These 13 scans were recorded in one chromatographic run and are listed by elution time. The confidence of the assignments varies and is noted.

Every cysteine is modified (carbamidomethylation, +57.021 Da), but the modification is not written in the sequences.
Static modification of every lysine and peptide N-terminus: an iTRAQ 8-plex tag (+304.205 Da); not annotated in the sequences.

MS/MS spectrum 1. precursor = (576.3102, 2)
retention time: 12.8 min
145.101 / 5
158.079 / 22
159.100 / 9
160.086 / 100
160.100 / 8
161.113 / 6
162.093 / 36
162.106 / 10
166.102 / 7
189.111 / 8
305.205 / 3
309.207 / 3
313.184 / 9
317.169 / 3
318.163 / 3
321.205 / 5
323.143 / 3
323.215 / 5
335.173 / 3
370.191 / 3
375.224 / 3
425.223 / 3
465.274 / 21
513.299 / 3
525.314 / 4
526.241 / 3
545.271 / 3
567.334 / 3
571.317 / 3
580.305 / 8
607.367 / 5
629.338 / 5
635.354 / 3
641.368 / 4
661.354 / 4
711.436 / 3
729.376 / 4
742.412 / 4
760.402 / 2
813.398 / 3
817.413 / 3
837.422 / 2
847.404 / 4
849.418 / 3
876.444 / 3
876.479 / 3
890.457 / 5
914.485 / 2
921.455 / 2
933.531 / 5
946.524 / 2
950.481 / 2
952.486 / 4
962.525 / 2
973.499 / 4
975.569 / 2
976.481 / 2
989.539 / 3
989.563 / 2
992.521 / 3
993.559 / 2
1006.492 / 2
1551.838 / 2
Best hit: no confident match

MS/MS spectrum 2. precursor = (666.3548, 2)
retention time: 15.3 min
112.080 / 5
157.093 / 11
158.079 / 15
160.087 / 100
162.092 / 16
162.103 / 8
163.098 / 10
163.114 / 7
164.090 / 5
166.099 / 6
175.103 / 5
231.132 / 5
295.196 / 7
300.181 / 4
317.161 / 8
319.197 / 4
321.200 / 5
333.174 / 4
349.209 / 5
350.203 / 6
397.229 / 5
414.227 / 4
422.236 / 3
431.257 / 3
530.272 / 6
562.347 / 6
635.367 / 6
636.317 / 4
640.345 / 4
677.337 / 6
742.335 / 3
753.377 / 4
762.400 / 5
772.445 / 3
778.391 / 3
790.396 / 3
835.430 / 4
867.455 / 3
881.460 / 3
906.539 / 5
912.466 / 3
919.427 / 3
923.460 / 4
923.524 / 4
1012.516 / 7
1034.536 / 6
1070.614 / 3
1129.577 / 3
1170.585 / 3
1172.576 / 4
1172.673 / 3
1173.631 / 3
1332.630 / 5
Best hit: no peptide assigned

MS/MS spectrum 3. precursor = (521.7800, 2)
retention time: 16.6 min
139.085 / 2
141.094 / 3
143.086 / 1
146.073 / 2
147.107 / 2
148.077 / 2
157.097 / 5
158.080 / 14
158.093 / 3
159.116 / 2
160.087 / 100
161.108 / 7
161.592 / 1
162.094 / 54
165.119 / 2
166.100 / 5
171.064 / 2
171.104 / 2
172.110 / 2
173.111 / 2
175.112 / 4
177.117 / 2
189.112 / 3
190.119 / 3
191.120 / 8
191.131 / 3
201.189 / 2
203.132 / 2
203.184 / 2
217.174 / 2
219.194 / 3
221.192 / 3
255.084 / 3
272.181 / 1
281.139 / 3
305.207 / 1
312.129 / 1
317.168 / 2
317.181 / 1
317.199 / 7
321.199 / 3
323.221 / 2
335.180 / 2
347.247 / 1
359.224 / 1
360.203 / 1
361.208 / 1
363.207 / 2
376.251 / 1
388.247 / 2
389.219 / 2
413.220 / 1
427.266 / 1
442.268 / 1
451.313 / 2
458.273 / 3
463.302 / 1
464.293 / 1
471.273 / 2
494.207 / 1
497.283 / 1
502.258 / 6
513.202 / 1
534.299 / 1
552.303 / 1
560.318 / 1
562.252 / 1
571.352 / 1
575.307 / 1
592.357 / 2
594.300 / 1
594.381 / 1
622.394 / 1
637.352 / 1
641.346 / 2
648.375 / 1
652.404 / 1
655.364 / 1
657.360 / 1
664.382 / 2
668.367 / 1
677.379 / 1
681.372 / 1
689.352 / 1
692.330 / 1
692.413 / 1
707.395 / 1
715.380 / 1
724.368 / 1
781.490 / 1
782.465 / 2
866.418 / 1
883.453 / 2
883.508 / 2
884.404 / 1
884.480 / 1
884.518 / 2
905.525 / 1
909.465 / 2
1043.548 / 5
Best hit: unidentified

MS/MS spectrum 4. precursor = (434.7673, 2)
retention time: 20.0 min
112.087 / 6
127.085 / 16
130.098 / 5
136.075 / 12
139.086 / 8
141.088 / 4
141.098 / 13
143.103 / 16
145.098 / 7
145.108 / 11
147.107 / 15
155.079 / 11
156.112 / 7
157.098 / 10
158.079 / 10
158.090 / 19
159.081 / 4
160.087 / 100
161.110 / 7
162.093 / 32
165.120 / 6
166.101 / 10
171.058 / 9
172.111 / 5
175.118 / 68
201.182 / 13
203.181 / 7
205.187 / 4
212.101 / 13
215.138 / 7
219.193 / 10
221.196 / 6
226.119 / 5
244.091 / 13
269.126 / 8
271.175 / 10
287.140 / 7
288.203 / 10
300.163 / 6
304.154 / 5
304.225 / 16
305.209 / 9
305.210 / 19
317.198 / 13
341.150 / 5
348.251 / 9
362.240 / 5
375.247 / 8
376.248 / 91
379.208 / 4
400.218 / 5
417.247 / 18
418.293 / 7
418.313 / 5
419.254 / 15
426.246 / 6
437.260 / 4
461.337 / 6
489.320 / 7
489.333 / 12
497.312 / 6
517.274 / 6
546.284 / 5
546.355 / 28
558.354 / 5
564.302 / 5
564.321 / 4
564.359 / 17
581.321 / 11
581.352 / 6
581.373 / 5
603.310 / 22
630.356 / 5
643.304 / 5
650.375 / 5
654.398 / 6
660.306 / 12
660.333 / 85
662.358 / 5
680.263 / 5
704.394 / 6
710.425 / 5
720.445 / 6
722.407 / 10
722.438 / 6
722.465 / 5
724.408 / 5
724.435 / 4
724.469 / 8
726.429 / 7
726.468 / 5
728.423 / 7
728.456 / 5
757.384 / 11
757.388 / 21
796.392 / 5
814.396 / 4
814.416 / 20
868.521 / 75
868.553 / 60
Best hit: unknown

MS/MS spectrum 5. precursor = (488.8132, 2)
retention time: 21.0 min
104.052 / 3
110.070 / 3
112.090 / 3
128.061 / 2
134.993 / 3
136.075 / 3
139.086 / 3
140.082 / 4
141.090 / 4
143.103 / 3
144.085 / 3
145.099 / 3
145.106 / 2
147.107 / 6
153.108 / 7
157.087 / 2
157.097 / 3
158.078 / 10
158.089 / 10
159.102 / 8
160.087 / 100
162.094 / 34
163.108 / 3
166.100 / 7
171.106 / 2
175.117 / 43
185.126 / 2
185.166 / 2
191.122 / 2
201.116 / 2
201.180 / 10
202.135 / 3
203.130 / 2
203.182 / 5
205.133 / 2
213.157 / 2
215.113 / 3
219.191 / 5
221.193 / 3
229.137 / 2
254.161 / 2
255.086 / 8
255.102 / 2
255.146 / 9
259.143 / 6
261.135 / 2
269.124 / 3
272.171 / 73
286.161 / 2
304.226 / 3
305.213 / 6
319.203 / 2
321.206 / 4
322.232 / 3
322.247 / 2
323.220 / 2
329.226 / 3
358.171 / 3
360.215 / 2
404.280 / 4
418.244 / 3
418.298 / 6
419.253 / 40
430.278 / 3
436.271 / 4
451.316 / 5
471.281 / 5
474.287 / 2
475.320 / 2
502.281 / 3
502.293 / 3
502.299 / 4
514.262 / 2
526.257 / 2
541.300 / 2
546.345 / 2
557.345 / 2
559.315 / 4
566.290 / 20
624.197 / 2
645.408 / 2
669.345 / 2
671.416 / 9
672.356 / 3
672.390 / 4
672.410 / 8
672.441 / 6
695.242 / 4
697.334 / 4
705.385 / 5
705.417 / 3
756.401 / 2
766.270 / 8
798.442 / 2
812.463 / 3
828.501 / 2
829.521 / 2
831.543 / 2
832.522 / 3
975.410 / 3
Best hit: unidentified

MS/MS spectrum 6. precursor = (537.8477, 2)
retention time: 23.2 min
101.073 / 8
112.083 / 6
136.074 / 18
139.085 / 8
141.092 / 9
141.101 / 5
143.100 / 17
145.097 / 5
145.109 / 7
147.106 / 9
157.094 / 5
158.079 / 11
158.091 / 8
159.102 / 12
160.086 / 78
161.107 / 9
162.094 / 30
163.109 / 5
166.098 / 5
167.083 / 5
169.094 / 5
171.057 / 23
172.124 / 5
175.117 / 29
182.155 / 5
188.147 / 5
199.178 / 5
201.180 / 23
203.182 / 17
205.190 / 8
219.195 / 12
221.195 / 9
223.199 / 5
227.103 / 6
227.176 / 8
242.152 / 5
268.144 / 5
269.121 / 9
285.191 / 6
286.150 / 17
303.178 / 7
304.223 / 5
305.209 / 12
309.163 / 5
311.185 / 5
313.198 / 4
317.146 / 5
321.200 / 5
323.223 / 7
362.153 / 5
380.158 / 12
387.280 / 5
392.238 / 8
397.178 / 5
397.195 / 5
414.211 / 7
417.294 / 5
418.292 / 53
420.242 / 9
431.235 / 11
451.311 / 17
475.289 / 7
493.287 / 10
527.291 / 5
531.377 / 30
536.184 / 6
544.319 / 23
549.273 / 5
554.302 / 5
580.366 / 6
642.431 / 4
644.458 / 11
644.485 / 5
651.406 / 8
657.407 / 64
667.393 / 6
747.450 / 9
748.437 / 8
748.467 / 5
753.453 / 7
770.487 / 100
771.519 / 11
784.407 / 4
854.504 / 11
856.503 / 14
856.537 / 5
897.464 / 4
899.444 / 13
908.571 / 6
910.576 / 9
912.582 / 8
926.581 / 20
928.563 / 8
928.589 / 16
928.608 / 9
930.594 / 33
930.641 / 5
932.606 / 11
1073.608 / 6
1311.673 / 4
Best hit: no confident match

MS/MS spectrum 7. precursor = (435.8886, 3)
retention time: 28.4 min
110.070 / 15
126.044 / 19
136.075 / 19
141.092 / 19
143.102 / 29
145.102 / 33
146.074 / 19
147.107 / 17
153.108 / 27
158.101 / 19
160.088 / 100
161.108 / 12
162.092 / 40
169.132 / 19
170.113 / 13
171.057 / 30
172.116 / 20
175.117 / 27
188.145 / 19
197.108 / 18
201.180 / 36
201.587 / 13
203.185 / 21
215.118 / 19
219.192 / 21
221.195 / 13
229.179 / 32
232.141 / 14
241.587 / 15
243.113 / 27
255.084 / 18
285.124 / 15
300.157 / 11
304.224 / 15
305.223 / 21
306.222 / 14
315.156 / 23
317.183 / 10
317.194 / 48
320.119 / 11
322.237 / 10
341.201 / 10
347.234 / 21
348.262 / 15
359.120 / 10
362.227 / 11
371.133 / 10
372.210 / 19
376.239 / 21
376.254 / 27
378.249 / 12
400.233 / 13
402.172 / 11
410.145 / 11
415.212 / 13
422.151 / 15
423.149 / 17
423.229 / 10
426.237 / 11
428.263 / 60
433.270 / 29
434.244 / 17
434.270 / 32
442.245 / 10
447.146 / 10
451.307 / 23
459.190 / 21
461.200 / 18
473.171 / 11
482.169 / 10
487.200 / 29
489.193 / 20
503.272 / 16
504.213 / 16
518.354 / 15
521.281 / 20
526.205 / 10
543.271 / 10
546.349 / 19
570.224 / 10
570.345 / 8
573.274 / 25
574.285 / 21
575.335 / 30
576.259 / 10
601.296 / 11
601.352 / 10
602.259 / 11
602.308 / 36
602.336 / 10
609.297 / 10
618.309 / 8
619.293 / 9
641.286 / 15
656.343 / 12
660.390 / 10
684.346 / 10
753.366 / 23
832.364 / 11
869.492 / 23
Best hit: unidentified

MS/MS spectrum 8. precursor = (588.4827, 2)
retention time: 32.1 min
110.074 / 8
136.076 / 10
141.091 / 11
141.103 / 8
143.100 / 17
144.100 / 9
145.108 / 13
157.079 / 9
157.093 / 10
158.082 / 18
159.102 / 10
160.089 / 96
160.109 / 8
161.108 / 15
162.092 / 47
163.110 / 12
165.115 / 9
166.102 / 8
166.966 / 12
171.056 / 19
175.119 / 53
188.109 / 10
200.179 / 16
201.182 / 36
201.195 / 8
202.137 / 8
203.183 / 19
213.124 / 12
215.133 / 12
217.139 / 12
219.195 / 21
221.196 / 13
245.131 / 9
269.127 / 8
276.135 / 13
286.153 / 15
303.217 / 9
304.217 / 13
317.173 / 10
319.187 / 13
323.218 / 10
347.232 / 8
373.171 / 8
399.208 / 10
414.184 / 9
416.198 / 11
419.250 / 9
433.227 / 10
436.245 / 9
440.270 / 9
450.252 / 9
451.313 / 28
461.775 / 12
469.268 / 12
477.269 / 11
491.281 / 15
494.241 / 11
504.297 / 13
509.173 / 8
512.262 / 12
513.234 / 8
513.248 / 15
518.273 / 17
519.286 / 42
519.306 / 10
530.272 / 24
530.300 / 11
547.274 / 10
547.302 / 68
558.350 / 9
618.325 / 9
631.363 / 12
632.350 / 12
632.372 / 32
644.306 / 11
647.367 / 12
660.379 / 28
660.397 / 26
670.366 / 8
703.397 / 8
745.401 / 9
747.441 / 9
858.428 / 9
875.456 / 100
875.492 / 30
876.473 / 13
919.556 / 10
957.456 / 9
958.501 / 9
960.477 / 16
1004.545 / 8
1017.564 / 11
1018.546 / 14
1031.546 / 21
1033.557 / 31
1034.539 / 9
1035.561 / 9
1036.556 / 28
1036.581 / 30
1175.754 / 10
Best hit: no confident match

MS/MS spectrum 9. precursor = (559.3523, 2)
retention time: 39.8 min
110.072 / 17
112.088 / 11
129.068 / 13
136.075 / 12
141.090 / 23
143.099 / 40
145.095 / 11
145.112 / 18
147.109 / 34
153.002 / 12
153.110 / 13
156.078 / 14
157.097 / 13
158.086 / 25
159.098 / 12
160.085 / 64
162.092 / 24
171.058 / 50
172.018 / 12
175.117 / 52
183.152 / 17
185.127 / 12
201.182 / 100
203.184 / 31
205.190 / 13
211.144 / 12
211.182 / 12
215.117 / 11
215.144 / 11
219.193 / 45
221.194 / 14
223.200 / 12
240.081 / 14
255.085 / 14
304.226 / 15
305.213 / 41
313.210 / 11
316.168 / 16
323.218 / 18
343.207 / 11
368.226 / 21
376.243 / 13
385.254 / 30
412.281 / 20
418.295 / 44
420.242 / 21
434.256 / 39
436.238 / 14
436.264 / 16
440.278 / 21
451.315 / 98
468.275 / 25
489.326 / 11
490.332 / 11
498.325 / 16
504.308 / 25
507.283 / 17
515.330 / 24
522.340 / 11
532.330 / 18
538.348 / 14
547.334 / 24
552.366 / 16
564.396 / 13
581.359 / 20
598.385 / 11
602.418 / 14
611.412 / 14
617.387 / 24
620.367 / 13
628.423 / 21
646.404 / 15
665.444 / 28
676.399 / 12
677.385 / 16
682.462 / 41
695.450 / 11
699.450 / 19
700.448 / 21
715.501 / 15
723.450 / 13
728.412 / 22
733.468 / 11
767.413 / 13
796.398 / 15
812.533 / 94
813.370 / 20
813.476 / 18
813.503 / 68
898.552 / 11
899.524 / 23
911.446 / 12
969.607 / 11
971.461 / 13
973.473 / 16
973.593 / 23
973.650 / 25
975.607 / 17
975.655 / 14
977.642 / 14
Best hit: unassigned

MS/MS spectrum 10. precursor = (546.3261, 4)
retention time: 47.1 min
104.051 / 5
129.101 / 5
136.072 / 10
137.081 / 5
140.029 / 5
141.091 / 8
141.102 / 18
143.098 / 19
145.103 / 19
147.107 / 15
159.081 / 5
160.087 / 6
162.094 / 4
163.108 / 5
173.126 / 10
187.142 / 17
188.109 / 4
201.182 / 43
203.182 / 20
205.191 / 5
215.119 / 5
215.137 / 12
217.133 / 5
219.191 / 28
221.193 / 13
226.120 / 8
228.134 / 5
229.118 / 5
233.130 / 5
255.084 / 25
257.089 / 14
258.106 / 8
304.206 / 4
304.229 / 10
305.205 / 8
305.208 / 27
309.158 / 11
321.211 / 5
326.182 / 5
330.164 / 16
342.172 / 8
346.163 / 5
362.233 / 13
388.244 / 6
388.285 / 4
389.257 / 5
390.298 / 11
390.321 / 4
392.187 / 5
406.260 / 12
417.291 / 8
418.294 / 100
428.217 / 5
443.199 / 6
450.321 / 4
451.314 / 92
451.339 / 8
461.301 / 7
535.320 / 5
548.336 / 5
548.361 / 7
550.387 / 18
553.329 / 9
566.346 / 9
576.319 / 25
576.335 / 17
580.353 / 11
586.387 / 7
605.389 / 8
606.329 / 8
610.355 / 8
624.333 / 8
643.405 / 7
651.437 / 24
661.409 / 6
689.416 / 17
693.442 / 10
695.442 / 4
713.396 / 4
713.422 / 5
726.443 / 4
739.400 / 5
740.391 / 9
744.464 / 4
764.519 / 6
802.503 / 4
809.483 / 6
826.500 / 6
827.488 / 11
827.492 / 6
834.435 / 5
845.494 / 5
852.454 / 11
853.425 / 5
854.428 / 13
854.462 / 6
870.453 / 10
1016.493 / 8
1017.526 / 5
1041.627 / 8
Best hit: IPAGTTLTLDMLTVK
Chance of being right: 98%
Modified residues: only the fixed ones
Chemical formula: C84[13C]14H172N22[15N]2O28S
Order taken from the database: P2-A3, L7-M11
Fragment matches: Imm-M 104.051, int PAG 226.120, int TLD 330.164, a1 390.298, b1 418.294, int PAGTT 428.217, y1 451.314, y2 550.387, y7-18(2+) 553.329, b3 586.387, b4 643.405, y3 651.437, b5-18 726.443, b5 744.464, y4 764.519, b6-18 827.492, b6 845.494, b8-18 1041.627

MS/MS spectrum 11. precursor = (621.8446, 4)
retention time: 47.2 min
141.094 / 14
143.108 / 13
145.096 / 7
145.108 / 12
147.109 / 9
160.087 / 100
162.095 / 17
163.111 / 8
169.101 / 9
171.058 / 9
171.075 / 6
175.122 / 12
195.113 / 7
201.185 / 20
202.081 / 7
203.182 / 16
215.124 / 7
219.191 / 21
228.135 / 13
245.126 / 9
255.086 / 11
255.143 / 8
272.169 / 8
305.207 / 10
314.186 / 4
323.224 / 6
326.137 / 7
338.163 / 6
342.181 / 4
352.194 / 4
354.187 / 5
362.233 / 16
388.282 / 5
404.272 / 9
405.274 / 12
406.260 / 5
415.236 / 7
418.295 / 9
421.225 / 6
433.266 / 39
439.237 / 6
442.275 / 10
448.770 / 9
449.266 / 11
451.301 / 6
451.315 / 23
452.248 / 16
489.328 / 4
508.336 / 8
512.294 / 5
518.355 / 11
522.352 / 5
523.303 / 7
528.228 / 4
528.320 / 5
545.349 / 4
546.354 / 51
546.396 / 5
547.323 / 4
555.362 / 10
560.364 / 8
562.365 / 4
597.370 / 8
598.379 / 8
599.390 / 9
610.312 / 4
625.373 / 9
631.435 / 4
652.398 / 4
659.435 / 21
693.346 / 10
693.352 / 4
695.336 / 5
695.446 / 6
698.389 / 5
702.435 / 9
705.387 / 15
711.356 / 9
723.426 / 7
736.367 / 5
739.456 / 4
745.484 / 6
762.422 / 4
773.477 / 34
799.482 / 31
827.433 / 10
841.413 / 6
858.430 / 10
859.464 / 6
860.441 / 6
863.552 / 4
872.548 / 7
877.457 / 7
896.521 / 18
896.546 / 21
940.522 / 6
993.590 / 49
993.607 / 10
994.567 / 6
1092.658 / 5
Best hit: no peptide assigned

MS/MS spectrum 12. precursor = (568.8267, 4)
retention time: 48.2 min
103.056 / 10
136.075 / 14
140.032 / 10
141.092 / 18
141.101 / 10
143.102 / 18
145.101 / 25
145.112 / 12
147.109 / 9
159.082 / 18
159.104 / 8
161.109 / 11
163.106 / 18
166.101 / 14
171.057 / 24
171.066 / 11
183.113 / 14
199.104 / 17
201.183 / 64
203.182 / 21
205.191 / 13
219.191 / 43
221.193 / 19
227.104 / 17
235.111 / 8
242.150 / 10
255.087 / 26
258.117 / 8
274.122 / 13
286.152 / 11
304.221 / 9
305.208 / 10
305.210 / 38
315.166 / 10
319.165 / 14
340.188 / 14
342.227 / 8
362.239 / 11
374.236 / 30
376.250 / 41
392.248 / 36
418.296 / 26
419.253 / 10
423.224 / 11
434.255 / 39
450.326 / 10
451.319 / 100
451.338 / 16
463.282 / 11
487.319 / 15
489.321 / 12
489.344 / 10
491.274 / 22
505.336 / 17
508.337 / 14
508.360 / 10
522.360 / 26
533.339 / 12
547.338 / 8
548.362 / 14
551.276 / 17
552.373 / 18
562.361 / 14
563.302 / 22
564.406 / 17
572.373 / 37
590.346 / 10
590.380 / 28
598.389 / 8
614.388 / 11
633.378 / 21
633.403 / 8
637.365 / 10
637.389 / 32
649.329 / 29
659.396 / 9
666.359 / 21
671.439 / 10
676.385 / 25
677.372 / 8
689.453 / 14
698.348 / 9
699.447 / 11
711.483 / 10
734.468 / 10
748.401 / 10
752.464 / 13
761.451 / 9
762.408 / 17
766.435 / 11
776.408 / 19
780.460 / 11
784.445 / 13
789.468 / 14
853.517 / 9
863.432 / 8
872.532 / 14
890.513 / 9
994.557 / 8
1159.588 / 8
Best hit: no reliable match

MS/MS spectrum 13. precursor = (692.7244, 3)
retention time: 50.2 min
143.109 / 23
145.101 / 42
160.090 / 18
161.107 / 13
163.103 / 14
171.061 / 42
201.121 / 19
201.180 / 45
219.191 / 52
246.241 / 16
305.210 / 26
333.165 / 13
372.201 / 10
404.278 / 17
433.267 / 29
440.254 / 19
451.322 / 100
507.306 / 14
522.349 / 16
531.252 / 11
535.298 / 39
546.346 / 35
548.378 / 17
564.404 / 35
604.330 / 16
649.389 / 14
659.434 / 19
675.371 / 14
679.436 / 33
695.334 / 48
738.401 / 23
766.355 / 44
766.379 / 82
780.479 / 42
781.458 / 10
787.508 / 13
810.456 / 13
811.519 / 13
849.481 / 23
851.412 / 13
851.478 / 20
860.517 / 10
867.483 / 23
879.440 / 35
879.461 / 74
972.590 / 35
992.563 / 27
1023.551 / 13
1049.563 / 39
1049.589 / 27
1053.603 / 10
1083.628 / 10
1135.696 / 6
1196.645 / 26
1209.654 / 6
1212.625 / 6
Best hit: unidentified

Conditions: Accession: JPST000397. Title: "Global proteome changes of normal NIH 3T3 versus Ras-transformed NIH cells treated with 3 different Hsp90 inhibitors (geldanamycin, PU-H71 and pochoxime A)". The sample originates from Mus musculus. Protein cleavage by trypsin. MS used: TripleTOF 5600.